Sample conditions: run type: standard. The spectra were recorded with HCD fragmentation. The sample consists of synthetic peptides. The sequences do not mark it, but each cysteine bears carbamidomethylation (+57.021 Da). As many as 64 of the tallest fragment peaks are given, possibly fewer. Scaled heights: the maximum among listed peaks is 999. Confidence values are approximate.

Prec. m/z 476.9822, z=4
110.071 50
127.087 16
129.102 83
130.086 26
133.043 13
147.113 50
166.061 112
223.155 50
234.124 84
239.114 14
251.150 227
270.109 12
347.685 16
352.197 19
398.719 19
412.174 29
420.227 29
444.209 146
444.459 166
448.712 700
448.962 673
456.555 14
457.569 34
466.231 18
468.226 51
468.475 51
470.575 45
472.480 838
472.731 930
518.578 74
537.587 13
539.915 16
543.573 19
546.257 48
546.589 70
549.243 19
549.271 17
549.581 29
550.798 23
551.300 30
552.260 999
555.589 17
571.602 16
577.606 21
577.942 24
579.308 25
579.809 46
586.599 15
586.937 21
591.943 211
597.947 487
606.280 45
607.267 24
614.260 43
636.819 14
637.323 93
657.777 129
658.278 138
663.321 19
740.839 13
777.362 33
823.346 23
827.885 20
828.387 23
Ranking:
1) IHTGERPYKCNECIK | almost certain
Mods: only the fixed ones
Elemental formula: C80H129N25O25S2
Monoisotopic mass: 1903.9033 Da
Error: -1.9 ppm
Neutral mass: 1903.900 Da
Annotation:
immonium H: 110.071
y(1)-H2O: 129.102
y(1)-NH3: 130.086
immonium C(cam): 133.043
y(1): 147.113
a(2): 223.155
internal HT: 239.114
b(2): 251.150
b(6)²⁺: 347.685
b(3): 352.197
y(6)²⁺: 412.174
y(3): 420.227
y(14)⁴⁺: 448.712
y(14)⁴⁺ M+1: 448.962
y(10)³⁺: 456.555
parent-H2O⁴⁺: 472.480
parent-NH3⁴⁺: 472.731
y(12)³⁺: 518.578
b(13)³⁺: 549.243
y(4): 549.271
b(13)³⁺ M+1: 549.581
y(13)³⁺: 552.260
b(14)³⁺: 586.937
y(14)³⁺: 597.947
y(9)²⁺: 606.280
y(12)²⁺: 777.362
y(6): 823.346
y(13)²⁺: 827.885
y(13)²⁺ M+1: 828.387